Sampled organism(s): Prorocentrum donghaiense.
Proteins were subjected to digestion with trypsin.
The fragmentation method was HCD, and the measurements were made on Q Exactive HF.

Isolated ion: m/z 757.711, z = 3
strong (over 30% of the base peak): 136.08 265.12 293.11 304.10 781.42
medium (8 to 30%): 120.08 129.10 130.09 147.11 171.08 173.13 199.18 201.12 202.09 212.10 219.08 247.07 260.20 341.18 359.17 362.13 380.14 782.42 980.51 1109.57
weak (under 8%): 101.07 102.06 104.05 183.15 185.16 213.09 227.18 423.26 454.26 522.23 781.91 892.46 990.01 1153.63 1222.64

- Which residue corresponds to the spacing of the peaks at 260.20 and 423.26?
  A gap of 163.06 fits tyrosine (Y), residue mass 163.06.

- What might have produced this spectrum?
  YESITDPDKIEAQPNFYIK [99%]

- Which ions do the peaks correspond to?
  101.07: Q immonium; 102.06: E immonium; 120.08: F immonium; 129.10: y1-H2O; 130.09: y1-NH3; 136.08: Y immonium; 147.11: y1; 173.13: int(SI-CO); 201.12: int(SI); 212.10: int(PN); 213.09: int(DP); 260.20: y2; 265.12: a2; 293.11: b2; 341.18: int(PDK); 359.17: int(PNF); 362.13: b3-H2O; 380.14: b3; 423.26: y3; 454.26: int(PDKI); 522.23: int(PNFY); 781.42: y6; 781.91: y13++; 892.46: y7-NH3; 980.51: y8; 990.01: y17++; 1109.57: y9; 1222.64: y10